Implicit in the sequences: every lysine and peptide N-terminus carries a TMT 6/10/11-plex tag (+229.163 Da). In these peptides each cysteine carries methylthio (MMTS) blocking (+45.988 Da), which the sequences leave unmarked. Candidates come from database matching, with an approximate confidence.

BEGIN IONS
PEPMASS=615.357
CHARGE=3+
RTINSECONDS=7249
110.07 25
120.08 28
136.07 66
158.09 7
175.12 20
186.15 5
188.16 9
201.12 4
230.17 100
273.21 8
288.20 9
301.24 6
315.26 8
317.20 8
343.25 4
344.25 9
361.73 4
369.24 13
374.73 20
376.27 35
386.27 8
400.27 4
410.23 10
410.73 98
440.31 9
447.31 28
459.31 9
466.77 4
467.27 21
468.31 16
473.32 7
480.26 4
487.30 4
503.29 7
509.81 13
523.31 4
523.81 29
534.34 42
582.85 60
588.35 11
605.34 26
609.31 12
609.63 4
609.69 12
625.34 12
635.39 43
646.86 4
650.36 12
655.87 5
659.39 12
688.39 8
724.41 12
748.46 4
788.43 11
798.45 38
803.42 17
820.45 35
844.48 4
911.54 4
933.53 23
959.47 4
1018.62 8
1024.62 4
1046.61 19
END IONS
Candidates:
1) RVYGDIIYTSAK: high, 99%
Elemental formula: C79[13C]8H140N18[15N]2O23
Calculated monoisotopic mass: 1843.0609 Da
Explained intensity: 62%
Bonds covered: 8 of 11
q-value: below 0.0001
Protein: Succinate-semialdehyde dehydrogenase, mitochondrial (Aldh5a1, P51650)
Measured neutral mass: 1843.049 Da
Matched peaks: 230.17: whole tag, 410.73: b5^2+, 136.07: imm. Y, 635.39: y4, 534.34: y3, 798.45: y5, 376.27: y1, 820.45: b5, 523.81: b7^2+, 447.31: y2, 605.34: b8^2+, 933.53: b6, 467.27: b6^2+, 1046.61: b7, 803.42: b5-17, 468.31: b2-17, 609.69: prec-17^3+, 1018.62: a7, 386.27: b1, 688.39: b4-17, 655.87: b9^2+, 1024.62: y7, 911.54: y6, 646.86: b9-18^2+

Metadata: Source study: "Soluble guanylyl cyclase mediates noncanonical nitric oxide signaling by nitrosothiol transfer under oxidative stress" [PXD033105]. Organisms in this study: Mus musculus and Rattus norvegicus. The protease here was trypsin. Analysis was carried out on Q Exactive HF.